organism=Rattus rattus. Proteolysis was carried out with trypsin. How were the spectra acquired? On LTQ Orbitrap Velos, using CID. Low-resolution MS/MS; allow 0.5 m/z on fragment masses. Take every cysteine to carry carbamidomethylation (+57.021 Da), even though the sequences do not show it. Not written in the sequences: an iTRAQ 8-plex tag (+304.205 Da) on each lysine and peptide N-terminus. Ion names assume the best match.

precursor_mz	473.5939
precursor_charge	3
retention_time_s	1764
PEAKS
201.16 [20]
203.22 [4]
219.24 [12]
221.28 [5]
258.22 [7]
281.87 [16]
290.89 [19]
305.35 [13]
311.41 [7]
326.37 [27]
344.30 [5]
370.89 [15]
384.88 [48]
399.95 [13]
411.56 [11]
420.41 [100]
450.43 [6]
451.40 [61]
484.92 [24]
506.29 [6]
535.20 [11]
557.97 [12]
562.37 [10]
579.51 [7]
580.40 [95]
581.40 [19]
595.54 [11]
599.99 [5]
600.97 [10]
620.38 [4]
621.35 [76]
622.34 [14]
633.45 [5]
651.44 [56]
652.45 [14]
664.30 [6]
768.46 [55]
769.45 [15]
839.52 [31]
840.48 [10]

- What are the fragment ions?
  y1 = 451.40; y2 = 580.40; y2^2+ = 290.89; y3 = 651.44; y3^2+ = 326.37; y4^2+ = 399.95; b2 = 506.29; b3 = 621.35; b4 = 768.46; b4^2+ = 384.88; b5 = 839.52; b5^2+ = 420.41; b6^2+ = 484.92; y2-H2O = 562.37; y3-H2O = 633.45; y2 iso1 = 581.40; b3 iso1 = 622.34; y3 iso1 = 652.45; b4 iso1 = 769.45; b5 iso1 = 840.48

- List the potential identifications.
  SNDFAEK (99%)

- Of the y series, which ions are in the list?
  y1, y2, y3 and y4.

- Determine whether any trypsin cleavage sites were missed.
  No missed cleavages.

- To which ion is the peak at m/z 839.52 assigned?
  m/z 839.52 is labelled b5, which refers to the first 5 residues (SNDFA), charge 1+.